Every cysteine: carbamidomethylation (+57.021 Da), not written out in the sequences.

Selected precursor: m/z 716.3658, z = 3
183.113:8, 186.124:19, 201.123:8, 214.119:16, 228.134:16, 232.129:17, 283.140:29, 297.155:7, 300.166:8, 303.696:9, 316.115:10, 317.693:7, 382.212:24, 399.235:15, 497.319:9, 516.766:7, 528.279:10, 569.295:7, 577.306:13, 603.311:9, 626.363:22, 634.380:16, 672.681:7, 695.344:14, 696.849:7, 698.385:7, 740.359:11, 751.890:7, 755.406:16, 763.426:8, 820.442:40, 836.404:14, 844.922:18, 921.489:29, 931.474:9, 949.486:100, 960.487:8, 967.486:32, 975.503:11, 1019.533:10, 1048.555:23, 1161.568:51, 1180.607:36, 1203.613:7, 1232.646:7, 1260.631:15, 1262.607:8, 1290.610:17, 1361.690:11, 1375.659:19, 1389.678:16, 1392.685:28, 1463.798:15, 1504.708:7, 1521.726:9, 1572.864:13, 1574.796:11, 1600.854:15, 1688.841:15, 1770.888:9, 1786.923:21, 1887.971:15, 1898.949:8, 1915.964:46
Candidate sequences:
#1 GAVNGKVEPDIRINHEGEVN (0.90)
Intensity explained: 39%
Cleavages seen: 8 of 19
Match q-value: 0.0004
Protein match: Probable histone-binding protein lin-53 (lin-53, P90916)
Location: 105-124
Protein's organism: Caenorhabditis elegans
Specificity: one end was not made by the enzyme
Matched peaks: [(232.129, "y2"), (1180.607, "y10"), (1392.685, "y12"), (696.849, "y12 2+"), (1521.726, "y13"), (960.487, "y17 2+"), (228.134, "b3"), (626.363, "b7"), (755.406, "b8"), (967.486, "b10"), (1463.798, "b14"), (1600.854, "b15"), (1786.923, "b17"), (1915.964, "b18"), (214.119, "y2-H2O"), (1375.659, "y12-NH3"), (1504.708, "y13-NH3"), (1898.949, "b18-NH3"), (1572.864, "a15"), (1887.971, "a18"), (300.166, "NGK internal"), (316.115, "EGE internal"), (399.235, "VNGK internal"), (497.319, "IRIN internal")]

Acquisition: This one is from Caenorhabditis elegans. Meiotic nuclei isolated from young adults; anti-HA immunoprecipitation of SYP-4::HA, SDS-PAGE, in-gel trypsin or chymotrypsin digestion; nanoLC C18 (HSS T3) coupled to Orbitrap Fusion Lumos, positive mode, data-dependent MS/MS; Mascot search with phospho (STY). Sample details: strain: syp-4::ha(ie29); gfp::cosa-1(meIs8); genotype: HA-tagged SYP-4, GFP-tagged COSA-1; material: meiotic nuclei from germline; time: young adult (48 hours after L1); medium: peptone-enriched nematode growth medium with E. coli OP50; treatment: bait: anti-HA antibody (SYP-4::HA); extract: anti-HA immunoprecipitation, in-gel digestion. Digestion enzyme: chymotrypsin.